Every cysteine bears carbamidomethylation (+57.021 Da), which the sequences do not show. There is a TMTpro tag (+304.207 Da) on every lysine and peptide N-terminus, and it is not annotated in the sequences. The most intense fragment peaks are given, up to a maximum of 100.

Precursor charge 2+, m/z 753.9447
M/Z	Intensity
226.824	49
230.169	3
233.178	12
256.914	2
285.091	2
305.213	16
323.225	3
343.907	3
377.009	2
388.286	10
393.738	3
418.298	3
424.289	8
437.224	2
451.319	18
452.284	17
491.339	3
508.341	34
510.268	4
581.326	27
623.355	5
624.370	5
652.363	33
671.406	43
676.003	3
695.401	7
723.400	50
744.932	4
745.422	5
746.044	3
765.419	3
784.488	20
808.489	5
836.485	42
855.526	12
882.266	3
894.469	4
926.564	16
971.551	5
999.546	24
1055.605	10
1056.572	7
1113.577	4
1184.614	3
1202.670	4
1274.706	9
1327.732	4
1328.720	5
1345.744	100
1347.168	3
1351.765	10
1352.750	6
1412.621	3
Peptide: FEAAIYGK
Confidence: very strong
Monoisotopic mass: 1505.8739 Da
Error: +0.6 ppm
Matched intensity: 59%
Bond coverage: 7 of 7
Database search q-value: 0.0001
Source protein: Lipoprotein (Bd0998, Q6MP66)
Protein positions: 276-283
Organism: Bdellovibrio bacteriovorus
Measured neutral mass: 1505.875 Da
Peak annotations: 723.400 b4 | 671.406 y3 | 836.485 b5 | 508.341 y2 | 652.363 b3 | 581.326 b2 | 999.546 b6 | 784.488 y4 | 451.319 y1 | 452.284 b1 | 926.564 y6 | 305.213 whole tag | 855.526 y5 | 1055.605 y7 | 424.289 a1 | 695.401 a4 | 1056.572 b7 | 624.370 a3 | 808.489 a5 | 971.551 a6 | 744.932 p-H2O²⁺

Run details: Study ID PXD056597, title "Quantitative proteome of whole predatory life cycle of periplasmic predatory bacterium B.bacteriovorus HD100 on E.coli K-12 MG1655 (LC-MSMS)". Origin (species): Bdellovibrio bacteriovorus HD100. Sample details: strain: HD100 and K-12 MG1655; material: cell pellet; genotype: wild type; medium: Ca/HEPES buffer. Digestion: trypsin. The mass spectrometer was Orbitrap Fusion Lumos.